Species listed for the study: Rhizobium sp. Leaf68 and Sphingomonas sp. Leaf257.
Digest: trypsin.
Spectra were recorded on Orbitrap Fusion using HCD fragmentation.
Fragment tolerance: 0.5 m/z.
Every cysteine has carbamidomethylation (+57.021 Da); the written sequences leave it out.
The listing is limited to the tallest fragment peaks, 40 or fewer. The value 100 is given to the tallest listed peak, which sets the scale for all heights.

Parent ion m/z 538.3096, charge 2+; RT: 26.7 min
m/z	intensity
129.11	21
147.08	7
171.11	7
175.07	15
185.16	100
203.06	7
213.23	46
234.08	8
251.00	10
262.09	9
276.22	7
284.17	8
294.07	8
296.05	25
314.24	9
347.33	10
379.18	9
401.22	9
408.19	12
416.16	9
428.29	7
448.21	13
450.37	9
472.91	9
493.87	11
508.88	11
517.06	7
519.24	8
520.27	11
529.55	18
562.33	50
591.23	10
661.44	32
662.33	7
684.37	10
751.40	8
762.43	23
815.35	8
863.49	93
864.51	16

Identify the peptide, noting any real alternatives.
LVTTVNTATR, probability 99%

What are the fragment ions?
y1 at 175.07, a2 at 185.16, b2 at 213.23, y2 at 276.22, b3 at 314.24, y3 at 347.33, y4 at 448.21, y9-H2O(2+) at 472.91, prec-H2O(2+) at 529.55, y5 at 562.33, y6 at 661.44, y6 isotope at 662.33, y7 at 762.43, y8 at 863.49, y8 isotope at 864.51

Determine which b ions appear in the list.
b2 and b3.

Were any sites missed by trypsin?
Missed cleavages: none.

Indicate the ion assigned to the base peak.
The ion a2 gives the peak at m/z 185.16; it corresponds to the first 2 residues (LV), charge 1+, minus CO.

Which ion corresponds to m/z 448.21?
m/z 448.21 is y4: the last 4 residues (TATR), charge 1+.